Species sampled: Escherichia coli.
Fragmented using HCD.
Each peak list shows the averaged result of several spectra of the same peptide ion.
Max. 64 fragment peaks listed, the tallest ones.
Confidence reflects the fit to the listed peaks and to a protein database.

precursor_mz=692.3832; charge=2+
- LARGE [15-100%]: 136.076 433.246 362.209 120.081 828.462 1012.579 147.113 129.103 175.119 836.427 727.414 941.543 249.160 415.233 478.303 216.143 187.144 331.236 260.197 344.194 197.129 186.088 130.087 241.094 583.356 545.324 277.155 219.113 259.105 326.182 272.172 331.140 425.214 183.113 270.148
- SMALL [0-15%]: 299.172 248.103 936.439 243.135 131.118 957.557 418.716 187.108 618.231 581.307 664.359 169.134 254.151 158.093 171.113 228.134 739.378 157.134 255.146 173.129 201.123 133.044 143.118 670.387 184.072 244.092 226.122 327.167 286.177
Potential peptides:
1. GGSGIALTGSPITPR - 0.99
Mods: none | Molecular formula: C59H102N18O20 | Calculated monoisotopic mass: 1382.7518 Da | Bond coverage: 9 of 14 | Residues whose order the peaks leave open: G1-G4, P11-T13
Identified fragments: 828.46 [y8]; 1012.58 [y10]; 175.12 [y1]; 727.41 [y7]; 941.54 [y9]; 241.09 [b4-H2O]; 583.36 [y5]; 259.11 [b4]; 272.17 [y2]; 425.21 [b6-H2O]; 158.09 [y1-NH3]; 255.15 [y2-NH3]; 670.39 [y6]; 184.07 [b3-H2O]; 286.18 [int ALT]